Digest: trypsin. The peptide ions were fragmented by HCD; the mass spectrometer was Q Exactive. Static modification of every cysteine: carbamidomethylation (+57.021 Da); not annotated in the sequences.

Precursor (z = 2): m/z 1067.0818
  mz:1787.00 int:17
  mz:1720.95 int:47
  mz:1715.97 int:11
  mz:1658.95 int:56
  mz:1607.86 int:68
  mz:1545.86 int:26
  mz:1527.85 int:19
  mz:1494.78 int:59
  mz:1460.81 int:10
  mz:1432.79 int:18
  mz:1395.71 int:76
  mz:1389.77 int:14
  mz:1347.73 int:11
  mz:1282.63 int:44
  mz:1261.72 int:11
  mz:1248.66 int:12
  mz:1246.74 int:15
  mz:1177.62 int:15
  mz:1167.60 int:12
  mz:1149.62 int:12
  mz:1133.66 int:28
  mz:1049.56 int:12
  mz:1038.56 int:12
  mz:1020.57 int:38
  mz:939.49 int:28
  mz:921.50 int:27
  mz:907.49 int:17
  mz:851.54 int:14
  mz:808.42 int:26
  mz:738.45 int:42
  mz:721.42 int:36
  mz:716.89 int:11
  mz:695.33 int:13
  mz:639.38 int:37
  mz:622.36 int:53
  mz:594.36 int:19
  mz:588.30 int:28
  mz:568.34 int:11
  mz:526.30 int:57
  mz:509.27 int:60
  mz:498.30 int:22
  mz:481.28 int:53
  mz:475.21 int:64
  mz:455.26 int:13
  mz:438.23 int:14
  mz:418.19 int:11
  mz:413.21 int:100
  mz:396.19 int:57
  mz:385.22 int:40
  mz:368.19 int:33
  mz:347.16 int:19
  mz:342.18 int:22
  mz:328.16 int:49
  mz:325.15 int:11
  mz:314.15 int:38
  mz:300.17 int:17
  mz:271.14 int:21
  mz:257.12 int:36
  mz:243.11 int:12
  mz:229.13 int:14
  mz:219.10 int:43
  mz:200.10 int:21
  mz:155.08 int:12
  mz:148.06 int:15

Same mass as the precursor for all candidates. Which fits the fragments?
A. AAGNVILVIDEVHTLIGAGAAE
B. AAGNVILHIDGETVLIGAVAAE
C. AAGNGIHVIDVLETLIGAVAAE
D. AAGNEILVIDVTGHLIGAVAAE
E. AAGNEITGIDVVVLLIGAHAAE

Select A (AAGNVILVIDEVHTLIGAGAAE). b and y ions matched: 27 for A, 10 for B, 4 for C, 5 for D and 4 for E.

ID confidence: secure, 99%
Fragment assignments: 148.06 (y1) | 200.10 (b3) | 219.10 (y2) | 243.11 (int AGN) | 257.12 (int GAGA) | 271.14 (int GNV) | 314.15 (b4) | 342.18 (int AGNV) | 347.16 (y4) | 385.22 (a5) | 396.19 (b5-NH3) | 413.21 (b5) | 418.19 (y5) | 475.21 (y6) | 498.30 (a6) | 509.27 (b6-NH3) | 526.30 (b6) | 588.30 (y7) | 622.36 (b7-NH3) | 639.38 (b7) | 716.89 (b14 2+) | 721.42 (b8-NH3) | 738.45 (b8) | 851.54 (b9) | 939.49 (y10) | 1038.56 (y11) | 1167.60 (y12) | 1282.63 (y13) | 1395.71 (y14) | 1432.79 (b14) | 1494.78 (y15) | 1527.85 (b15-H2O) | 1545.86 (b15) | 1607.86 (y16) | 1658.95 (b16) | 1715.97 (b17) | 1720.95 (y17) | 1787.00 (b18)